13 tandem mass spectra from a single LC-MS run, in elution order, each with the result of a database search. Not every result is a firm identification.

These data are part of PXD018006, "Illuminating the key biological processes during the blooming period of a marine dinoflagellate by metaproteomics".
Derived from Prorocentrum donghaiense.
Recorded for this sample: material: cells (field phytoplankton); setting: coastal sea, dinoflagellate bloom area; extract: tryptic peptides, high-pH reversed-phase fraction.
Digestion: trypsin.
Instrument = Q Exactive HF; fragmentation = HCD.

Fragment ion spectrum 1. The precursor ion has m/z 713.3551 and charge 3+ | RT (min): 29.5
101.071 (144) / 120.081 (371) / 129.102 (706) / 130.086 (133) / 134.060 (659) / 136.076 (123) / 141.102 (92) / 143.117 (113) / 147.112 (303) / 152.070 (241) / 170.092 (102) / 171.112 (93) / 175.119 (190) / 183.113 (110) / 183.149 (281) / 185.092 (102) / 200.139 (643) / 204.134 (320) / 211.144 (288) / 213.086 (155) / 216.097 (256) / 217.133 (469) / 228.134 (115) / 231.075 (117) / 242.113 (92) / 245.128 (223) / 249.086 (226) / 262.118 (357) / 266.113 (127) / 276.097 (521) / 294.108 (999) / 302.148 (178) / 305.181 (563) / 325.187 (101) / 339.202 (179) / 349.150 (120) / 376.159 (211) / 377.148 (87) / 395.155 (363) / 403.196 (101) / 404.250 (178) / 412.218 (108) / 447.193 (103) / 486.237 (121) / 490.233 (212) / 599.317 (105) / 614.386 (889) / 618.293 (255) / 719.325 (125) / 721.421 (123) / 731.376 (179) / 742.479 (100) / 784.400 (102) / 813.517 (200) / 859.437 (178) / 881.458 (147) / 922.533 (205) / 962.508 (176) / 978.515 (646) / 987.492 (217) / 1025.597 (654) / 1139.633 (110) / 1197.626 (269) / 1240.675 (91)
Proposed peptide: YNTPYGTTTNPDAKPIVTGK (very likely, 90%)
Formula: C95H148N24O32
Mass error: -12.0 ppm
Intensity explained: 28%
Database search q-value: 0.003
Peak identities: 147.112 (y(1)), 204.134 (y(2)), 305.181 (y(3)), 404.250 (y(4)), 614.386 (y(6)), 742.479 (y(7)), 813.517 (y(8)), 1025.597 (y(10)), 1139.633 (y(11)), 1240.675 (y(12)), 129.102 (y(1)-H2O), 130.086 (y(1)-NH3), 412.218 (internal PDAK), 136.076 (Y immonium)

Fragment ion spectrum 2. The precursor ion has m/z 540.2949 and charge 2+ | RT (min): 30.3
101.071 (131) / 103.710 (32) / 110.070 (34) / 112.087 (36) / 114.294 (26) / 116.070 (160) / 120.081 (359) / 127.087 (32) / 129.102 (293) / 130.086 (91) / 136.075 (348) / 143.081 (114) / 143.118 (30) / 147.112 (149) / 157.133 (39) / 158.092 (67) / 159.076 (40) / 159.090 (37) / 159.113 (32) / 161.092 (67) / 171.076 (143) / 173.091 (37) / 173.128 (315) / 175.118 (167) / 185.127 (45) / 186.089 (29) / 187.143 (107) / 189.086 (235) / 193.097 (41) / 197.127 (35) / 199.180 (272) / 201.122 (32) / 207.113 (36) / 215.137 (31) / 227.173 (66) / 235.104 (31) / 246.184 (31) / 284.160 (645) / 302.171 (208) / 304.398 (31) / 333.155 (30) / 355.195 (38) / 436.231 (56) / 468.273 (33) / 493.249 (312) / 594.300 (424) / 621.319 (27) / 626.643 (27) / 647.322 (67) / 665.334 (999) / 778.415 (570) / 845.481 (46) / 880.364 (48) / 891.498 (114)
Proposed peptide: STIIATGGFGR (near certain, 99%)
Formula: C47H78N14O15
Mass error: -1.7 ppm
Intensity explained: 70%
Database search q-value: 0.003
Peak identities: 175.118 (y(1)), 436.231 (y(4)), 493.249 (y(5)), 594.300 (y(6)), 665.334 (y(7)), 778.415 (y(8)), 891.498 (y(9)), 189.086 (b(2)), 302.171 (b(3)), 158.092 (y(1)-NH3), 647.322 (y(7)-H2O), 171.076 (b(2)-H2O), 284.160 (b(3)-H2O), 468.273 (b(5)-H2O), 161.092 (a(2)), 157.133 (internal IA-CO), 159.076 (internal TG), 173.091 (internal AT), 185.127 (internal IA), 187.143 (internal TI-CO), 197.127 (internal TI-H2O), 199.180 (internal II-CO), 215.137 (internal TI), 227.173 (internal II), 112.087 (R-NH3 immonium), 120.081 (F immonium)

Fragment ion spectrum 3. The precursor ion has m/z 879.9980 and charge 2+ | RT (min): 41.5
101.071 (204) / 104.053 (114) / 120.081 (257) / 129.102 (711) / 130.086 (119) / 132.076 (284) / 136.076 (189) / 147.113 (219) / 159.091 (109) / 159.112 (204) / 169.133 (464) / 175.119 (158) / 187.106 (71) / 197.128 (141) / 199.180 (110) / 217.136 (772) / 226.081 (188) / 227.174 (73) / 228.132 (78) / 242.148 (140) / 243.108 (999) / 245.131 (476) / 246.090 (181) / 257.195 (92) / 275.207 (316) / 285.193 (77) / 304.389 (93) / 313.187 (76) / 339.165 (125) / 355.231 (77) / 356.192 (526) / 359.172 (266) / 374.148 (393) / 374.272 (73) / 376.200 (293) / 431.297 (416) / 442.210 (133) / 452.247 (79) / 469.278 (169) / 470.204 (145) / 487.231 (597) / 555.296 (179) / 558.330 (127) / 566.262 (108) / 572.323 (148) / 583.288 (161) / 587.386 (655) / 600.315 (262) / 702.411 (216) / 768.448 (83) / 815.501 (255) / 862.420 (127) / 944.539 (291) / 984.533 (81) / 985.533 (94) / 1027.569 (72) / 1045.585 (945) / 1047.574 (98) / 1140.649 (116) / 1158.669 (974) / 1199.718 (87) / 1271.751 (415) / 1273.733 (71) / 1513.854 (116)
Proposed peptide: IMNQLLTEIDGVGVKK with an M+1 precursor (near certain, 99%)
Formula: C77H136N20O24S
Intensity explained: 75%
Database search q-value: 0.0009
Peak identities: 147.113 (y(1)), 275.207 (y(2)), 374.272 (y(3)), 431.297 (y(4)), 587.386 (y(6)), 702.411 (y(7)), 815.501 (y(8)), 944.539 (y(9)), 1045.585 (y(10)), 1158.669 (y(11)), 1271.751 (y(12)), 1513.854 (y(14)), 245.131 (b(2)), 359.172 (b(3)), 487.231 (b(4)), 600.315 (b(5)), 129.102 (y(1)-H2O), 130.086 (y(1)-NH3), 257.195 (y(2)-H2O), 1027.569 (y(10)-H2O), 1140.649 (y(11)-H2O), 470.204 (b(4)-NH3), 583.288 (b(5)-NH3), 217.136 (a(2)), 572.323 (a(5)), 199.180 (internal LL-CO), 227.174 (internal LL), 242.148 (internal QL), 243.108 (internal NQ), 246.090 (internal MN), 285.193 (internal GVK), 313.187 (internal GVGV), 355.231 (internal QLL), 356.192 (internal NQL), 374.148 (internal MNQ), 469.278 (internal NQLL), 101.071 (Q immonium), 104.053 (M immonium)

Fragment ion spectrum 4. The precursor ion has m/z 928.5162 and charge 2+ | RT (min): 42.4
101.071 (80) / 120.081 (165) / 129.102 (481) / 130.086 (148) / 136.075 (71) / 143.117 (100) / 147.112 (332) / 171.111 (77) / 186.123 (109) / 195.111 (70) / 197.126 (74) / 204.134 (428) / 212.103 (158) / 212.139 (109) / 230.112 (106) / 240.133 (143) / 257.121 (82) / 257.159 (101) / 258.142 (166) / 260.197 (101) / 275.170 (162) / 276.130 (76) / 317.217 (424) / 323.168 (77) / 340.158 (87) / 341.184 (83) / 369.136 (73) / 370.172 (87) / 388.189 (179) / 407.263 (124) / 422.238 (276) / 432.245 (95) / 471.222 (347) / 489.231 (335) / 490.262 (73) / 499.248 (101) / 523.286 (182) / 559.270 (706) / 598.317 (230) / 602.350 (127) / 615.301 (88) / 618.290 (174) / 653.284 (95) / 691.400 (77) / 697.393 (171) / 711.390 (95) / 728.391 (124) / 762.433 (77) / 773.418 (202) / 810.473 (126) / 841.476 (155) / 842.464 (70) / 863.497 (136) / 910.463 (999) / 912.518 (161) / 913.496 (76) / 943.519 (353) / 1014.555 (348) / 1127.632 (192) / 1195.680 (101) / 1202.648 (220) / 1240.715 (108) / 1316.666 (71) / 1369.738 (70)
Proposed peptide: KTQQELLAGLGNLGDLGK with an M+1 precursor (near certain, 99%)
Formula: C80H139N23O27
Intensity explained: 38%
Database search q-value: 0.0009
Peak identities: 147.112 (y(1)), 204.134 (y(2)), 317.217 (y(3)), 432.245 (y(4)), 602.350 (y(6)), 773.418 (y(8)), 943.519 (y(10)), 1014.555 (y(11)), 1127.632 (y(12)), 1240.715 (y(13)), 615.301 (b(5)), 728.391 (b(6)), 841.476 (b(7)), 912.518 (b(8)), 129.102 (y(1)-H2O), 130.086 (y(1)-NH3), 186.123 (y(2)-H2O), 212.139 (b(2)-H2O), 341.184 (b(3)-NH3), 499.248 (internal QQEL), 101.071 (Q immonium)

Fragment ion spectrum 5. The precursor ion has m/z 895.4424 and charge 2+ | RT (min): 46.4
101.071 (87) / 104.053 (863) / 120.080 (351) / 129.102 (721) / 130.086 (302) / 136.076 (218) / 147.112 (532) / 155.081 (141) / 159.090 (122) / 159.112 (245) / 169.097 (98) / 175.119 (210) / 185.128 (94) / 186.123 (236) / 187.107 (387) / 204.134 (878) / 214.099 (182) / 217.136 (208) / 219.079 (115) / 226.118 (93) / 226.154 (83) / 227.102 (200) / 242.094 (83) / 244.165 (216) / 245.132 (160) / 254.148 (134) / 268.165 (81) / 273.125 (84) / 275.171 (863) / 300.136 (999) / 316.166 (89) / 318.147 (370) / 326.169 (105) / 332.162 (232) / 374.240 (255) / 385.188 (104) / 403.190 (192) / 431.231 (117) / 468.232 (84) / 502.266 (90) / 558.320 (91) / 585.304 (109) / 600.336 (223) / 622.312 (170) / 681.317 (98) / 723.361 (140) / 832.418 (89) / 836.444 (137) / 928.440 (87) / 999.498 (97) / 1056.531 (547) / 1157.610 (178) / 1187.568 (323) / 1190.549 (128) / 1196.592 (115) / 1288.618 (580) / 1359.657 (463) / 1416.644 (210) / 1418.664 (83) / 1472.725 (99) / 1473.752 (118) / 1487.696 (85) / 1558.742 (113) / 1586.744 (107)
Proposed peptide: VSMLATMGYITPEVAGK + a sodium ion in place of a proton (+21.982 Da) (site open) (very likely, 90%)
Peak identities: 147.112 (y(1)), 204.134 (y(2)), 275.171 (y(3)), 374.240 (y(4)), 622.312 (y(6)), 723.361 (y(7)), 836.444 (y(8)), 999.498 (y(9)), 1056.531 (y(10)), 1187.568 (y(11)), 1288.618 (y(12)), 1359.657 (y(13)), 1472.725 (y(14)), 187.107 (b(2)), 318.147 (b(3)), 431.231 (b(4)), 502.266 (b(5)), 1416.644 (b(13)), 1586.744 (b(15)), 129.102 (y(1)-H2O), 130.086 (y(1)-NH3), 186.123 (y(2)-H2O), 169.097 (b(2)-H2O), 300.136 (b(3)-H2O), 585.304 (b(6)-H2O), 159.112 (a(2)), 185.128 (internal LA), 217.136 (internal ML-CO), 219.079 (internal SM), 245.132 (internal ML), 316.166 (internal MLA), 332.162 (internal SML), 104.053 (M immonium), 136.076 (Y immonium)

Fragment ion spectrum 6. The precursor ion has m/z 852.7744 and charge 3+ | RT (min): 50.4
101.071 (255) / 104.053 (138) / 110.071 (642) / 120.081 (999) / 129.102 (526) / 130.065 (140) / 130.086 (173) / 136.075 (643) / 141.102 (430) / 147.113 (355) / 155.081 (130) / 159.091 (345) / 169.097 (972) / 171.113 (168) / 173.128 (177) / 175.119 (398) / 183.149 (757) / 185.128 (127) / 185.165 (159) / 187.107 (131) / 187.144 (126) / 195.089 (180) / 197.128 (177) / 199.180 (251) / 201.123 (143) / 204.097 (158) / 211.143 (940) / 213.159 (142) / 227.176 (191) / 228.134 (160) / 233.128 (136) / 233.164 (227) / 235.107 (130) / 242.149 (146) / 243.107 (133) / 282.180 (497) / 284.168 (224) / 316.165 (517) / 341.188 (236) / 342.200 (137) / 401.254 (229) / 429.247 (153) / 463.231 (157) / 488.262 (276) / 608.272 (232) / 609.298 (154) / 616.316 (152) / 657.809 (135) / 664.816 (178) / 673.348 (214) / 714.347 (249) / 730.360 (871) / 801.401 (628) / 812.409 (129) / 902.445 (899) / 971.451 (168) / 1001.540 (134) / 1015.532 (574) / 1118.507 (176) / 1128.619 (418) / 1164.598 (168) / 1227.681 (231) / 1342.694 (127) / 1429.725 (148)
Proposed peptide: LPAFFENLGHSN(+0.98)VILTAGGGAFGHK with an M+1 precursor (very likely, 90%)
Formula: C118H175N31O33
Intensity explained: 74%
Peak identities: 147.113 (y(1)), 284.168 (y(2)), 341.188 (y(3)), 488.262 (y(4)), 616.316 (y(6)), 673.348 (y(7)), 730.360 (y(8)), 801.401 (y(9)), 902.445 (y(10)), 1015.532 (y(11)), 1128.619 (y(12)), 1227.681 (y(13)), 1342.694 (y(14)), 1429.725 (y(15)), 812.409 (y(17)++), 211.143 (b(2)), 282.180 (b(3)), 429.247 (b(4)), 664.816 (b(12)++), 714.347 (b(13)++), 129.102 (y(1)-H2O), 130.086 (y(1)-NH3), 183.149 (a(2)), 401.254 (a(4)), 141.102 (internal PA-CO), 169.097 (internal PA), 171.113 (internal LG), 185.165 (internal VI-CO), 195.089 (internal GH), 199.180 (internal IL-CO), 213.159 (internal VI), 227.176 (internal IL), 228.134 (internal NL), 243.107 (internal AGGG), 316.165 (internal PAF), 463.231 (internal PAFF), 110.071 (H immonium), 120.081 (F immonium)

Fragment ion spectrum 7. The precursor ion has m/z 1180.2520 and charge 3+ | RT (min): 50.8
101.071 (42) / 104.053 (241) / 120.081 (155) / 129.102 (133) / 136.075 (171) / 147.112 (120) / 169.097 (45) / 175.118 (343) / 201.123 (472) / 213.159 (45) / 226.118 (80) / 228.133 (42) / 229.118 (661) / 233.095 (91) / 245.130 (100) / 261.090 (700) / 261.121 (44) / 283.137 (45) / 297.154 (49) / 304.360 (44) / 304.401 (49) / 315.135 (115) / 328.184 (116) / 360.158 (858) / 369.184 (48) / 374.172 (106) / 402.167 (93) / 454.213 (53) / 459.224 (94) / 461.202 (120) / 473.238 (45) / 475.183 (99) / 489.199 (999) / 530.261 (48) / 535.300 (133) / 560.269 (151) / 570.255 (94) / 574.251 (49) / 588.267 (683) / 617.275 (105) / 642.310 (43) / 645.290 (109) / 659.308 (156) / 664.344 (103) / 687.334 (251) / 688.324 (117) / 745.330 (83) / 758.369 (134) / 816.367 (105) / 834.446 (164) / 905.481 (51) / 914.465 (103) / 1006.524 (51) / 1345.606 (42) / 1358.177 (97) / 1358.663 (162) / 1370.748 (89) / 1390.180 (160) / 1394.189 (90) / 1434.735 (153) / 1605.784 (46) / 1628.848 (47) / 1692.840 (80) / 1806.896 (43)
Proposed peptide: DIMEVVAPAGPMYQAGTLSGNPLAM(+15.99)TAGIETMKR with an M+2 precursor (very likely, 85%); alternatively none of these (long shot, 15%)
Formula: C151H250N40O49S4
Intensity explained: 79%
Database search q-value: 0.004
Peak identities: 175.118 (y(1)), 535.300 (y(4)), 664.344 (y(5)), 834.446 (y(7)), 905.481 (y(8)), 1006.524 (y(9)), 1434.735 (y(13)), 1605.784 (y(15)), 1692.840 (y(16)), 1390.180 (y(27)++), 229.118 (b(2)), 360.158 (b(3)), 489.199 (b(4)), 588.267 (b(5)), 687.334 (b(6)), 758.369 (b(7)), 1370.748 (y(13)-CH4SO), 1358.177 (y(27)-CH4SO++), 570.255 (b(5)-H2O), 201.123 (a(2)), 461.202 (a(4)), 560.269 (a(5)), 169.097 (internal AP), 226.118 (internal PAG), 233.095 (internal TM), 245.130 (internal IM), 261.090 (internal ME), 297.154 (internal APAG), 328.184 (internal EVV), 374.172 (internal IME), 454.213 (internal PAGPM), 459.224 (internal MEVV), 473.238 (internal IMEV), 530.261 (internal PLAM(+15.99)T), 617.275 (internal PAGPMY), 101.071 (Q immonium), 104.053 (M immonium), 136.075 (Y immonium)

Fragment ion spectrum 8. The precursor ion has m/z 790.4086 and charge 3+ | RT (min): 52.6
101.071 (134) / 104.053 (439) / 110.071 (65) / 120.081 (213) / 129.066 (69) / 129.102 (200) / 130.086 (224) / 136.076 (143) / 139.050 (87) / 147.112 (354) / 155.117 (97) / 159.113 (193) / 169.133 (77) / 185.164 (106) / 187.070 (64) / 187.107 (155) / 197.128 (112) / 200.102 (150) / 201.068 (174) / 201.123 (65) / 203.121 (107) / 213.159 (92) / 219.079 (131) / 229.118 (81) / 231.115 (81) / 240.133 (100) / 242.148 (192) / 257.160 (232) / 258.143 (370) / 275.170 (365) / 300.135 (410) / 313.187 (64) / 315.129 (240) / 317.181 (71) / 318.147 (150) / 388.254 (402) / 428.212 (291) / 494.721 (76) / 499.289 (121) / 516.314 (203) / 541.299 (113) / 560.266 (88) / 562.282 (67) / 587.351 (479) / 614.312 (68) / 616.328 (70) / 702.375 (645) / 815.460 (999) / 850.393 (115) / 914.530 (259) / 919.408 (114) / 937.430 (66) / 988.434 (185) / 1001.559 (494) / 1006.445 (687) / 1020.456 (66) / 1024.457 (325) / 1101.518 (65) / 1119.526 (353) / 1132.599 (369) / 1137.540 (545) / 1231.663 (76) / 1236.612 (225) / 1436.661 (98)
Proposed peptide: VPYTTSGSGSSLVMSVLDAQIQK with an M+1 precursor (near certain, 99%)
Formula: C102H170N26O36S
Intensity explained: 89%
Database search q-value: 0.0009
Peak identities: 147.112 (y(1)), 275.170 (y(2)), 388.254 (y(3)), 516.314 (y(4)), 587.351 (y(5)), 702.375 (y(6)), 815.460 (y(7)), 914.530 (y(8)), 1001.559 (y(9)), 1132.599 (y(10)), 1231.663 (y(11)), 197.128 (b(2)), 562.282 (b(5)), 850.393 (b(9)), 937.430 (b(10)), 1024.457 (b(11)), 1137.540 (b(12)), 1236.612 (b(13)), 129.102 (y(1)-H2O), 130.086 (y(1)-NH3), 257.160 (y(2)-H2O), 258.143 (y(2)-NH3), 499.289 (y(4)-NH3), 919.408 (b(10)-H2O), 1006.445 (b(11)-H2O), 1119.526 (b(12)-H2O), 1436.661 (b(15)-H2O), 169.133 (a(2)), 159.113 (internal SV-CO), 185.164 (internal LV-CO), 187.070 (internal DA), 187.107 (internal SV), 200.102 (internal AQ), 201.068 (internal MS-H2O), 201.123 (internal SL), 203.121 (internal VM-CO), 213.159 (internal LV), 219.079 (internal MS), 229.118 (internal LD), 231.115 (internal VM), 242.148 (internal QI), 300.135 (internal VMS-H2O), 313.187 (internal AQI), 315.129 (internal DAQ), 318.147 (internal VMS), 428.212 (internal LDAQ), 101.071 (Q immonium), 104.053 (M immonium), 136.076 (Y immonium)

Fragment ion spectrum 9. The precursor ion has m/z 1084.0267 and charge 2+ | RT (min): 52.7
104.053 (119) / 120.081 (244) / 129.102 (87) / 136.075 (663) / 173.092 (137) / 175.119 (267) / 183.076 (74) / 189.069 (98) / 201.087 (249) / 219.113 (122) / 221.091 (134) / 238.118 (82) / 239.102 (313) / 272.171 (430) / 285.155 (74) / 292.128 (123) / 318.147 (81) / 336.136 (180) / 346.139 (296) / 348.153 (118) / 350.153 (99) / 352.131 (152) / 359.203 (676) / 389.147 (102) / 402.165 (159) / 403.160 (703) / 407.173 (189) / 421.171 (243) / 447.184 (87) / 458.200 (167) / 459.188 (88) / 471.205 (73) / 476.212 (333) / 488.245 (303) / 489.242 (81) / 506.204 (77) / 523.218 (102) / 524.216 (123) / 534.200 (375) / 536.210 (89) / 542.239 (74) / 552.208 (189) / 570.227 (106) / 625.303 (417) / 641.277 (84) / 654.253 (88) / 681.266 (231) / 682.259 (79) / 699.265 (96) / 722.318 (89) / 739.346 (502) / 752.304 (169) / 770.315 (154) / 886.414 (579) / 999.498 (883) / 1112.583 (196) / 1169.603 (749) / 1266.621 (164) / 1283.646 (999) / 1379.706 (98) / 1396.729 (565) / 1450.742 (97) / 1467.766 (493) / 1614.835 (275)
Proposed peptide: EAYGMFALNGILFNHESPR with an M+1 precursor (near certain, 99%)
Formula: C98H144N26O28S
Intensity explained: 83%
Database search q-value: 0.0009
Peak identities: 175.119 (y(1)), 272.171 (y(2)), 359.203 (y(3)), 488.245 (y(4)), 625.303 (y(5)), 739.346 (y(6)), 886.414 (y(7)), 999.498 (y(8)), 1112.583 (y(9)), 1169.603 (y(10)), 1283.646 (y(11)), 1396.729 (y(12)), 1467.766 (y(13)), 1614.835 (y(14)), 201.087 (b(2)), 421.171 (b(4)), 552.208 (b(5)), 770.315 (b(7)), 722.318 (y(6)-NH3), 1266.621 (y(11)-NH3), 1379.706 (y(12)-NH3), 1450.742 (y(13)-NH3), 183.076 (b(2)-H2O), 346.139 (b(3)-H2O), 403.160 (b(4)-H2O), 534.200 (b(5)-H2O), 681.266 (b(6)-H2O), 752.304 (b(7)-H2O), 173.092 (a(2)), 524.216 (a(5)), 189.069 (internal GM), 219.113 (internal FA), 221.091 (internal YG), 285.155 (internal LNG), 292.128 (internal AYG), 336.136 (internal GMF), 350.153 (internal MFA), 352.131 (internal YGM), 407.173 (internal GMFA), 104.053 (M immonium), 120.081 (F immonium), 136.075 (Y immonium)

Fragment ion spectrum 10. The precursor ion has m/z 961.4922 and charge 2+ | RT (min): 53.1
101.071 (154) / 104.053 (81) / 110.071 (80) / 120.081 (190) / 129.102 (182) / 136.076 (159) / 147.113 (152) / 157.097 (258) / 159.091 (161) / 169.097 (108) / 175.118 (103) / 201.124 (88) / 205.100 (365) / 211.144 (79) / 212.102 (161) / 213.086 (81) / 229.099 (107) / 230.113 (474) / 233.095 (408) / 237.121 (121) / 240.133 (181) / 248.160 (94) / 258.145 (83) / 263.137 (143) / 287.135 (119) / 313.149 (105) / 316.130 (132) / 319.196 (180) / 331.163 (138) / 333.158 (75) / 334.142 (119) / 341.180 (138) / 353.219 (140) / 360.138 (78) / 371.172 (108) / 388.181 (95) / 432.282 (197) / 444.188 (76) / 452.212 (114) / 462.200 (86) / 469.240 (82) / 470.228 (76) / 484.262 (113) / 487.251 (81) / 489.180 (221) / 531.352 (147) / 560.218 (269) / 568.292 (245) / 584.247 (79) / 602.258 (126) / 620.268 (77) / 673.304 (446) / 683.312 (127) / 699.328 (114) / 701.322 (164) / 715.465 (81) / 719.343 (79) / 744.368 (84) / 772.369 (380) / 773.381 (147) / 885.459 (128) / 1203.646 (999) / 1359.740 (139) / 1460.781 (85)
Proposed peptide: unknown

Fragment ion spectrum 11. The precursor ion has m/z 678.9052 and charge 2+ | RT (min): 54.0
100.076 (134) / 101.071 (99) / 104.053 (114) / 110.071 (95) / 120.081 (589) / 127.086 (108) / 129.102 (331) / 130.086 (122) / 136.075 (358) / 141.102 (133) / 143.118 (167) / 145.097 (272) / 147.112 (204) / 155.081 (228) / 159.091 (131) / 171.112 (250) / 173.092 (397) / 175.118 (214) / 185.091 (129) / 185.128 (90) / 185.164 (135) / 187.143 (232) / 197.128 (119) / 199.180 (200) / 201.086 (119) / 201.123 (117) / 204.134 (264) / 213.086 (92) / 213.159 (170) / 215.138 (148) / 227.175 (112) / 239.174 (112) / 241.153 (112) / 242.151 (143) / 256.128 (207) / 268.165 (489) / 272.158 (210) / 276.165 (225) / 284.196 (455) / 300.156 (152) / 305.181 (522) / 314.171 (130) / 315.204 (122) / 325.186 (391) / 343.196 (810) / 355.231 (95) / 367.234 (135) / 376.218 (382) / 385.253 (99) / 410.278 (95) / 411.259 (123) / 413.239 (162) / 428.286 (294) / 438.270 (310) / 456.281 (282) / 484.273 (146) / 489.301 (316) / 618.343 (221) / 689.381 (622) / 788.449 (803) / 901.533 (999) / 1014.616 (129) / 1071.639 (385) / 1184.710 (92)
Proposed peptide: SVVGIIVAELATGK (near certain, 99%)
Formula: C61H109N15O19
Mass error: -4.8 ppm
Intensity explained: 71%
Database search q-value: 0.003
Peak identities: 147.112 (y(1)), 204.134 (y(2)), 305.181 (y(3)), 376.218 (y(4)), 489.301 (y(5)), 618.343 (y(6)), 689.381 (y(7)), 788.449 (y(8)), 901.533 (y(9)), 1014.616 (y(10)), 1071.639 (y(11)), 343.196 (b(4)), 456.281 (b(5)), 129.102 (y(1)-H2O), 130.086 (y(1)-NH3), 268.165 (b(3)-H2O), 325.186 (b(4)-H2O), 438.270 (b(5)-H2O), 315.204 (a(4)), 428.286 (a(5)), 143.118 (internal GI-CO), 145.097 (internal AT-CO), 155.081 (internal AT-H2O), 171.112 (internal GI), 173.092 (internal AT), 185.128 (internal LA), 185.164 (internal IV-CO), 199.180 (internal II-CO), 201.086 (internal AE), 213.159 (internal IV), 227.175 (internal II), 284.196 (internal GII), 300.156 (internal VAE), 314.171 (internal AEL), 413.239 (internal IVAE)

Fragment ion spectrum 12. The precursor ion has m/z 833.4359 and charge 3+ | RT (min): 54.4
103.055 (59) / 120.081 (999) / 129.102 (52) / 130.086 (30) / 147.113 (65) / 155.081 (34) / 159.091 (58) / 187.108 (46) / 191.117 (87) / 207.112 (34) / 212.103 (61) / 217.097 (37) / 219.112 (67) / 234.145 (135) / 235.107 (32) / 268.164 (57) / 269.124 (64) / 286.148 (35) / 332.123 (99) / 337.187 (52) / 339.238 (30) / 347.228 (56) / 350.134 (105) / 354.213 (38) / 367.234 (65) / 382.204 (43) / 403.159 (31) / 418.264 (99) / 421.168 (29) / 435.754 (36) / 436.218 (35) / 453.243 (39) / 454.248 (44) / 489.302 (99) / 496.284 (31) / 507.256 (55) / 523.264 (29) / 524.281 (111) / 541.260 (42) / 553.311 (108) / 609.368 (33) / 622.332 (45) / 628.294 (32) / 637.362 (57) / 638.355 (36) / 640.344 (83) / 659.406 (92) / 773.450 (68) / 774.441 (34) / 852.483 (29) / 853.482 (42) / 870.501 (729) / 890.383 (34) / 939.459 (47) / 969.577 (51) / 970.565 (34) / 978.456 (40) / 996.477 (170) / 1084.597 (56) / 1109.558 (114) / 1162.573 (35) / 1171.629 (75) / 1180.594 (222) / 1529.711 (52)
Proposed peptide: FGGYLSPSAGLKFSDVPNGLAALSK with an M+2 precursor (very likely, 90%)
Formula: C115H178N28O34
Intensity explained: 61%
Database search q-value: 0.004
Peak identities: 147.113 (y(1)), 234.145 (y(2)), 347.228 (y(3)), 418.264 (y(4)), 489.302 (y(5)), 659.406 (y(7)), 773.450 (y(8)), 870.501 (y(9)), 435.754 (y(9)++), 969.577 (y(10)), 1084.597 (y(11)), 1171.629 (y(12)), 129.102 (y(1)-H2O), 130.086 (y(1)-NH3), 853.482 (y(9)-NH3), 939.459 (b(19)-NH3++), 207.112 (internal FS-CO), 212.103 (internal PN), 217.097 (internal FS-H2O), 235.107 (internal FS), 269.124 (internal PNG), 332.123 (internal FSD-H2O), 350.134 (internal FSD), 453.243 (internal PNGLA), 524.281 (internal PNGLAA), 120.081 (F immonium)

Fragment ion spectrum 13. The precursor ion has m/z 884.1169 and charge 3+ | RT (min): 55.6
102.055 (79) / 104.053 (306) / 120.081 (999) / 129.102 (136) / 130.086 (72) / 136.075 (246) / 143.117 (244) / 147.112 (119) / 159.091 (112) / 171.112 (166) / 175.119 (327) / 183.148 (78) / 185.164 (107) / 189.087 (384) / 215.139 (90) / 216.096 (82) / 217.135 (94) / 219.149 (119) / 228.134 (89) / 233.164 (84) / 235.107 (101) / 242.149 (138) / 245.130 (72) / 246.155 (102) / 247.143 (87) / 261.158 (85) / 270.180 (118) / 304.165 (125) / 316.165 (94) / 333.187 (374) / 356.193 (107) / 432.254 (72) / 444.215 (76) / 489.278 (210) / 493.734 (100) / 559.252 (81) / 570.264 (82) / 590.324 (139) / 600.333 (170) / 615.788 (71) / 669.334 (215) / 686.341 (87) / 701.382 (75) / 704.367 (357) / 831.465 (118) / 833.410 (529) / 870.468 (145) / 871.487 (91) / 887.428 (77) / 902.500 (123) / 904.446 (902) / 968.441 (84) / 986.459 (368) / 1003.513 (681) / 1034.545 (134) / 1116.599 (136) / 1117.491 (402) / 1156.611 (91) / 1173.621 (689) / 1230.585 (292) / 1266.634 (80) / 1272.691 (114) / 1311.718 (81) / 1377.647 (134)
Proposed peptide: LGHDFVSTEMLFVGIVAENTGVSAR with an M+1 precursor (near certain, 99%)
Formula: C117H185N31O37S
Intensity explained: 80%
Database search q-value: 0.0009
Peak identities: 175.119 (y(1)), 246.155 (y(2)), 333.187 (y(3)), 432.254 (y(4)), 489.278 (y(5)), 590.324 (y(6)), 704.367 (y(7)), 833.410 (y(8)), 904.446 (y(9)), 1003.513 (y(10)), 1116.599 (y(11)), 1173.621 (y(12)), 1272.691 (y(13)), 171.112 (b(2)), 570.264 (b(5)), 669.334 (b(6)), 986.459 (b(9)), 493.734 (b(9)++), 1117.491 (b(10)), 559.252 (b(10)++), 1230.585 (b(11)), 615.788 (b(11)++), 1377.647 (b(12)), 316.165 (y(3)-NH3), 887.428 (y(9)-NH3), 444.215 (y(9)-NH3++), 701.382 (y(14)-H2O++), 968.441 (b(9)-H2O), 143.117 (a(2)), 189.087 (internal ST), 216.096 (internal NT), 217.135 (internal ML-CO), 219.149 (internal FV-CO), 233.164 (internal LF-CO), 245.130 (internal ML), 247.143 (internal FV), 261.158 (internal LF), 270.180 (internal VGI), 304.165 (internal FVG), 102.055 (E immonium), 104.053 (M immonium), 120.081 (F immonium)